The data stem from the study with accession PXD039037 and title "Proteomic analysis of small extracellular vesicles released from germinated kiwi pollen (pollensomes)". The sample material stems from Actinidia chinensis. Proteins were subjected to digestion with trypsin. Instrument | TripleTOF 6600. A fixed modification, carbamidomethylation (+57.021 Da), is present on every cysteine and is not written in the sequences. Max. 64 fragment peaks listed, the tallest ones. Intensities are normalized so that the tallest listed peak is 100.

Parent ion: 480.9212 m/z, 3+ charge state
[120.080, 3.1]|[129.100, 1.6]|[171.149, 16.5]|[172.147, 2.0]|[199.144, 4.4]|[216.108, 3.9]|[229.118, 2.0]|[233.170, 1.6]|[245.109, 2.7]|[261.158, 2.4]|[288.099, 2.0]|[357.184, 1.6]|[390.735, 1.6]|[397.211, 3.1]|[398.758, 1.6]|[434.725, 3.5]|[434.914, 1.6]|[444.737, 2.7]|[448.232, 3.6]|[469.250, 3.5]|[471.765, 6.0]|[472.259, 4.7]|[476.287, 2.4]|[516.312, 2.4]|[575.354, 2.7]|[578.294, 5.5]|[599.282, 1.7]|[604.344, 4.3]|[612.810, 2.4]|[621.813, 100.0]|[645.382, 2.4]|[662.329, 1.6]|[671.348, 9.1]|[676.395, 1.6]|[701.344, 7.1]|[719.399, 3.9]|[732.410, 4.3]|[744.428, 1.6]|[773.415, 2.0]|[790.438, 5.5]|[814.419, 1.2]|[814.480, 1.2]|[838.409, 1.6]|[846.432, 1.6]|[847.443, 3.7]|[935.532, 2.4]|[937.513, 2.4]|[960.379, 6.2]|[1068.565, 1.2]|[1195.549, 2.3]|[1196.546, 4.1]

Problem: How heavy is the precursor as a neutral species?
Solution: The neutral mass is 1439.742 Da, from (m/z − 1.00728) × 3.

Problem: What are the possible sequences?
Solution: VVSSMFNTVSNKK [confident, 98%]

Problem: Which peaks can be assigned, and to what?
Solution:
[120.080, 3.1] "immonium F"|[129.100, 1.6] "?"|[171.149, 16.5] "a2"|[172.147, 2.0] "?"|[199.144, 4.4] "b2"|[216.108, 3.9] "?"|[229.118, 2.0] "?"|[233.170, 1.6] "?"|[245.109, 2.7] "?"|[261.158, 2.4] "?"|[288.099, 2.0] "?"|[357.184, 1.6] "?"|[390.735, 1.6] "?"|[397.211, 3.1] "?"|[398.758, 1.6] "?"|[434.725, 3.5] "?"|[434.914, 1.6] "?"|[444.737, 2.7] "?"|[448.232, 3.6] "?"|[469.250, 3.5] "y8++"|[471.765, 6.0] "?"|[472.259, 4.7] "?"|[476.287, 2.4] "y4"|[516.312, 2.4] "?"|[575.354, 2.7] "y5"|[578.294, 5.5] "y10++"|[599.282, 1.7] "?"|[604.344, 4.3] "?"|[612.810, 2.4] "y11-H2O++"|[621.813, 100.0] "y11++"|[645.382, 2.4] "?"|[662.329, 1.6] "y12-H2O++"|[671.348, 9.1] "y12++"|[676.395, 1.6] "y6"|[701.344, 7.1] "?"|[719.399, 3.9] "?"|[732.410, 4.3] "?"|[744.428, 1.6] "?"|[773.415, 2.0] "y7-NH3"|[790.438, 5.5] "y7"|[814.419, 1.2] "?"|[814.480, 1.2] "?"|[838.409, 1.6] "?"|[846.432, 1.6] "?"|[847.443, 3.7] "?"|[935.532, 2.4] "?"|[937.513, 2.4] "y8"|[960.379, 6.2] "?"|[1068.565, 1.2] "y9"|[1195.549, 2.3] "?"|[1196.546, 4.1] "?"

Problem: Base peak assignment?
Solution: m/z 621.813 is y11++: the last 11 residues (SSMFNTVSNKK), charge 2+.

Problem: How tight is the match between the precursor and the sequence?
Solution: m/z (calc) = 480.9220; error = -1.7 ppm.

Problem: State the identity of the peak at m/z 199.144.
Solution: Ion: b2. m/z: 199.144. Corresponds to the first 2 residues (VV), charge 1+.

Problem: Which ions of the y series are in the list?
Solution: y4, y5, y6, y7, y8, y9, y10, y11 and y12.